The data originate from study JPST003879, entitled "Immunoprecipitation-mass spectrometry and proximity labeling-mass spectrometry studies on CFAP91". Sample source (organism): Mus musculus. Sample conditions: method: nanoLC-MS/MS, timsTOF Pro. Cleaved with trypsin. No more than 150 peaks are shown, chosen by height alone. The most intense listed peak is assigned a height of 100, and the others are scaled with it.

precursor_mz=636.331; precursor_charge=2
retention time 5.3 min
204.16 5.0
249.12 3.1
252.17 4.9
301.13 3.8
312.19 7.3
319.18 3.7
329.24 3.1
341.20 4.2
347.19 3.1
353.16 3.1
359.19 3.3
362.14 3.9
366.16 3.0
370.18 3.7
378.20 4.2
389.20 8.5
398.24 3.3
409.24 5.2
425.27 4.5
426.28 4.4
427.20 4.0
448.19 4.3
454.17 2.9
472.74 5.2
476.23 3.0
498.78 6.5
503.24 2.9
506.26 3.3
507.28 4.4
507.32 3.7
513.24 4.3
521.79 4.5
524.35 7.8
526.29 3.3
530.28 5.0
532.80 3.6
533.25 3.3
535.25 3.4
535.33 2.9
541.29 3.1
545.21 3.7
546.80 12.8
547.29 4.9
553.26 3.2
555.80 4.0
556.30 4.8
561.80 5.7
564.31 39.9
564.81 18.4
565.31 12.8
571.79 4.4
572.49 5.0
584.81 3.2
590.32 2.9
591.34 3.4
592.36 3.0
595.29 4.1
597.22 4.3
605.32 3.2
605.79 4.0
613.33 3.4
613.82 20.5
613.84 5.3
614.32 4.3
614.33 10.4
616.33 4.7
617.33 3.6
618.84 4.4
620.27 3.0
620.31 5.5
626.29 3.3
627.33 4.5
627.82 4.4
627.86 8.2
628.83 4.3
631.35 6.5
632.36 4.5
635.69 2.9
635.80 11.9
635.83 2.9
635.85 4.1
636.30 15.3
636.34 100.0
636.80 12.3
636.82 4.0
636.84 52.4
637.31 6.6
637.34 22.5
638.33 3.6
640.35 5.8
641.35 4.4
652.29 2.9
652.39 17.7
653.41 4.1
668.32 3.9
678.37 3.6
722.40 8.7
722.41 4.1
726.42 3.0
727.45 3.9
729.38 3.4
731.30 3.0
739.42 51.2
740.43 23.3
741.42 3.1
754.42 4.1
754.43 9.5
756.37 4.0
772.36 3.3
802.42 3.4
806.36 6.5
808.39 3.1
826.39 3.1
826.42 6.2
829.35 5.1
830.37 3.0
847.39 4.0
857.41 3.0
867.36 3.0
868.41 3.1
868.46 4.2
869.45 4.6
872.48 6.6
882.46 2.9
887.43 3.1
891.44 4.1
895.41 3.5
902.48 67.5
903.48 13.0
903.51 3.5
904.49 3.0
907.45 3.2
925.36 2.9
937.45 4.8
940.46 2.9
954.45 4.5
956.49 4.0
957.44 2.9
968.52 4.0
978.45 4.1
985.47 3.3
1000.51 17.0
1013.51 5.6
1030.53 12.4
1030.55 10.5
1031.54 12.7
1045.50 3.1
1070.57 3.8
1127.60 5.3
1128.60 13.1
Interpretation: [Carbamidomethyl]-SPQYSQVIHR - medium, 80%; else something unlisted - very low, 20%
Neutral mass: 1270.647 Da
Fragment matches: 425.27 is y3, 652.39 is y5, 739.42 is y6, 902.48 is y7, 1030.53 is y8, 1127.60 is y9, 620.27 is b5, 847.39 is b7, 722.40 is y6-NH3, 1013.51 is y8-NH3, 731.30 is b6-NH3, 830.37 is b7-NH3, 627.33 is precursor-H2O^2, 627.82 is precursor-NH3^2, 740.43 is y6 iso1, 903.48 is y7 iso1, 1031.54 is y8 iso1